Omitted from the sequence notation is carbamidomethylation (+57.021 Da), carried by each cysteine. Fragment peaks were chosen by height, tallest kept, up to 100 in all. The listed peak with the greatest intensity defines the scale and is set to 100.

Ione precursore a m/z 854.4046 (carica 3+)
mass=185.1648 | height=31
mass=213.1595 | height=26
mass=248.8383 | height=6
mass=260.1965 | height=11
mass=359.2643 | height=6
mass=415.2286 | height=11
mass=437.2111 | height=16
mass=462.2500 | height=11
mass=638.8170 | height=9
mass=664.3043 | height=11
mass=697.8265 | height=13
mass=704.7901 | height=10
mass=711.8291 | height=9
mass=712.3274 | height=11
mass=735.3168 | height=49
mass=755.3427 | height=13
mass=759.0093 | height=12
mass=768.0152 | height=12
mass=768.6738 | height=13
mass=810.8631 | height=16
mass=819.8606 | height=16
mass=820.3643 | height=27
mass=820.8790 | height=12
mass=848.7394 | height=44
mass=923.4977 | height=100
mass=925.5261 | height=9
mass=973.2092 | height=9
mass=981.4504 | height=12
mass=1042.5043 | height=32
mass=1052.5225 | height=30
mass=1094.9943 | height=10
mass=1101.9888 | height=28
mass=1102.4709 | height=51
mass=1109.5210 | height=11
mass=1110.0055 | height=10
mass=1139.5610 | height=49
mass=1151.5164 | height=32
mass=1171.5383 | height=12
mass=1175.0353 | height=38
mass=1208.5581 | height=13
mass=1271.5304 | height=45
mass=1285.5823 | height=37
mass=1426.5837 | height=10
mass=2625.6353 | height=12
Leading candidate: VLMNSERPDENHSEPSHQDVIK (fairly confident, 90%)
Modified residues: none | Formula: C106H169N33O39S | Error: -2.2 ppm | Bond coverage: 10 of 21 | Protein's organism: Homo sapiens | Neutral mass: 2560.192 Da | Order taken from the database: V1-L2, N4-D9, P15-D19, I21-K22
Fragment assignments:
185.1648 a2
213.1595 b2
260.1965 y2
359.2643 y3
462.2500 y8(2+)
638.8170 y11(2+)
664.3043 int PSHQDV
711.8291 b12(2+)
712.3274 b12(2+)+i
755.3427 b13(2+)
810.8631 b14-H2O(2+)
819.8606 b14(2+)
820.3643 b14(2+)+i
848.7394 p-NH3(3+)
923.4977 y8
1042.5043 b9
1052.5225 y9
1101.9888 b19(2+)
1109.5210 y19(2+)
1139.5610 y10
1151.5164 b20(2+)
1171.5383 b10
1175.0353 y20(2+)
1285.5823 b11

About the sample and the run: Species of origin: Homo sapiens. Conditions of this sample: strain: U2OS; treatment: hydroxyurea; time: 2 h; extract: His10-SUMO-2 conjugate purification (denaturing). The peptides result from digestion with trypsin. Ions fragmented via HCD.